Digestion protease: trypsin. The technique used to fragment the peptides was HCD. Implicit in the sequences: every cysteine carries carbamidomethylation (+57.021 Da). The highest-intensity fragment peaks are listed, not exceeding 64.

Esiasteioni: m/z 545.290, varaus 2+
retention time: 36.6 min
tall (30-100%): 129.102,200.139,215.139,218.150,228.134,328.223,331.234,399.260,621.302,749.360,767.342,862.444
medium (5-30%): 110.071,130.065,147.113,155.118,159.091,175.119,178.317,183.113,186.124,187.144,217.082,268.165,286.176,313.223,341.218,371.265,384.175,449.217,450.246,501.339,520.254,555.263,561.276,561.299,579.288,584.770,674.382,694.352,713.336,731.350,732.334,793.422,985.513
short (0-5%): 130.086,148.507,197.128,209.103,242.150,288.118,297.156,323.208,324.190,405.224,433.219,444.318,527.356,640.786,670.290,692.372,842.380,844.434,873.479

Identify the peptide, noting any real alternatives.
NLLQTACAAK - firm, 99%

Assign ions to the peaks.
ion	m/z
y1+	147.113
y2+	218.150
y4+	449.217
y5+	520.254
y6+	621.302
y7+	749.360
y8+	862.444
b2+	228.134
b3+	341.218
y1-H2O+	129.102
y1-NH3+	130.086
y7-H2O+	731.350
y7-NH3+	732.334
y8-H2O+	844.434
b3-H2O+	323.208
b3-NH3+	324.190
a2+	200.139
a3+	313.223

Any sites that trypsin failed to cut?
No, none.